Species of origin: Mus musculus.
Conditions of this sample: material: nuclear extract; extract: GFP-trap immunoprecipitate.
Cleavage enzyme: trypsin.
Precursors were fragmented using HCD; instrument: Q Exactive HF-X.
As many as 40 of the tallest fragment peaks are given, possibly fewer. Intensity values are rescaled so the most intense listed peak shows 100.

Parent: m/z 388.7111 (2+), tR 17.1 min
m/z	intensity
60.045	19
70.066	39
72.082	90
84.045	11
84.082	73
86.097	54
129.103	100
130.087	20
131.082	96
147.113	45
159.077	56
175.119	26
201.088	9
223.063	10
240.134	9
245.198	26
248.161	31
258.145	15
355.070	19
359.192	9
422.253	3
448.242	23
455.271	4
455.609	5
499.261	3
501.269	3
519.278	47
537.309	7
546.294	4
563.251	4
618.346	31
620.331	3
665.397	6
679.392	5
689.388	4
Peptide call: SAVAAETK (prob. 99%)
Precursor mass error: +0.1 ppm
Intensity explained: 76%
Cleavages seen: 6 of 7
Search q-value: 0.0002
Protein match: RE1-silencing transcription factor (Rest, Q8VIG1)
Residues: 491-498
Organism: Mus musculus
Measured neutral mass: 775.408 Da
Stretches of unproven order: A5-E6
Peak identities: 60.045 is a1, 72.082 is immonium V, 84.045 is immonium E-H2O, 84.082 is immonium K-NH3, 129.103 is y1-H2O, 130.087 is y1-NH3, 131.082 is a2, 147.113 is y1, 159.077 is b2, 201.088 is internal AE, 240.134 is b3-H2O, 248.161 is y2, 258.145 is b3, 359.192 is y3-H2O, 448.242 is y4, 501.269 is y5-H2O, 519.278 is y5, 618.346 is y6, 689.388 is y7